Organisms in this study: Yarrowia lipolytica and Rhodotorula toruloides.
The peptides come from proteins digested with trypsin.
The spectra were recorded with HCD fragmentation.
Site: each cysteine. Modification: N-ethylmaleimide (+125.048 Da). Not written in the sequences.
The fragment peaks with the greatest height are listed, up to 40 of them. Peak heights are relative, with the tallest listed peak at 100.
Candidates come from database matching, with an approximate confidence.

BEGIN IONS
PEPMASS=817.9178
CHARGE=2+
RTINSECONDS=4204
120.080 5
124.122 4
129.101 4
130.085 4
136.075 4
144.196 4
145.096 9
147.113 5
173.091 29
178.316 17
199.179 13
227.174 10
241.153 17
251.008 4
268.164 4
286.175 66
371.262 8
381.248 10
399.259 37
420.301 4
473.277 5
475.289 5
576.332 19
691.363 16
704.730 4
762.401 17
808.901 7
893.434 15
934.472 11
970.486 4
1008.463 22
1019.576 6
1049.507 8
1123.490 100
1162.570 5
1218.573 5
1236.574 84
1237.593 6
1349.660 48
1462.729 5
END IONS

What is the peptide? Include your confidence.
TAILIDDMADTGGTIK, probability 99%

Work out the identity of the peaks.
129.101,y1-18
130.085,y1-17
145.096,a2
147.113,y1
173.091,b2
199.179,internal IL-28
227.174,internal IL
268.164,b3-18
286.175,b3
371.262,a4
381.248,b4-18
399.259,b4
475.289,y5
576.332,y6
691.363,y7
762.401,y8
808.901,p-18^2
893.434,y9
1008.463,y10
1123.490,y11
1218.573,y12-18
1236.574,y12
1349.660,y13
1462.729,y14

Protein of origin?
ribose-phosphate diphosphokinase (RHTO0S_04e01794g, A0A061AWN5, Rhodotorula toruloides), residues 275 to 290 (not unique: other genes encoding it, 2).

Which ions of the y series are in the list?
y1, y5, y6, y7, y8, y9, y10, y11, y12, y13 and y14.

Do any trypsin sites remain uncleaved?
None.

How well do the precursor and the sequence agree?
The calculated m/z equals 817.9189; accordingly, the error equals -1.4 ppm.